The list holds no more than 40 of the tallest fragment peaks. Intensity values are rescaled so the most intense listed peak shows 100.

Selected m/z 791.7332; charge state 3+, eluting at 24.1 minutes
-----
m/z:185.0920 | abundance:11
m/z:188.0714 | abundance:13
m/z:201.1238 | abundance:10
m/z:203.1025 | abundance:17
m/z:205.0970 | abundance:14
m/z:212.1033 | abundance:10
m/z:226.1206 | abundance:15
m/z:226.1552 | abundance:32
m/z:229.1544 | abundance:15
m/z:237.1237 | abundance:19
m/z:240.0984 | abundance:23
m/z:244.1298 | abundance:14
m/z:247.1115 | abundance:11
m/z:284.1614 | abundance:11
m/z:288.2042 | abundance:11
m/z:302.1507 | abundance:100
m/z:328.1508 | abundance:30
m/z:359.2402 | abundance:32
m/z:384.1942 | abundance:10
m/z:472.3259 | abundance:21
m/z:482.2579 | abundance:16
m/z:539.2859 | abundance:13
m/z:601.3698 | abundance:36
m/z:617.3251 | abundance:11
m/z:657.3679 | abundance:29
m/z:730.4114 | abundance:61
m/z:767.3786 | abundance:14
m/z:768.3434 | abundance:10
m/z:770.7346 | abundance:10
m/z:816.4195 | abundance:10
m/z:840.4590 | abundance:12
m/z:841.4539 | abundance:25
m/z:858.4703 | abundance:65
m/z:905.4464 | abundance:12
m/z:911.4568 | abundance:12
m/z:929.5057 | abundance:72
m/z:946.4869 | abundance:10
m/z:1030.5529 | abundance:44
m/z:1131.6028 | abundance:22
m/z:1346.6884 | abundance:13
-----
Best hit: [Gln->pyro-Glu]-QQDKQRLM[Oxidation]GGTTTAQEEIARL - 99%
Modified residues: cyclisation to pyroglutamate on the N-terminus and oxidation on M8
Elemental formula: C97H165N31O36S
Calculated mass: 2372.1754 Da
Precursor mass error: +1.0 ppm
Bond coverage: 12 of 20
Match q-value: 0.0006
Protein match: OmpA-like domain-containing protein (NITMOv2_2507, A0A0K2GD97)
Taxon: Nitrospira moscoviensis
Observed mass: 2372.178 Da
Order taken from the database: Q1-Q2, D3-R6, L7-M8, G9-T11, R20-L21
Ions assigned:
ion	m/z
int TT-H2O	185.0920
int TT	203.1025
a2	212.1033
b2	240.0984
int DK	244.1298
y2	288.2042
y3	359.2402
b6^2	384.1942
y4	472.3259
y5	601.3698
y6	730.4114
b6	767.3786
y7-H2O	840.4590
y7	858.4703
y8	929.5057
y9	1030.5529
y10	1131.6028
y13	1346.6884

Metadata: Species sampled: Nitrospira moscoviensis. Sample conditions: strain: M-1; genome: NZ_CP011801.1; material: cells; medium: NOB mineral salts medium with nitrite; setting: membrane bioreactor, steady state; extract: membrane protein fraction (DDM solubilised). Digestion of the proteins employed chymotrypsin. Measurements were performed with Q Exactive as the instrument.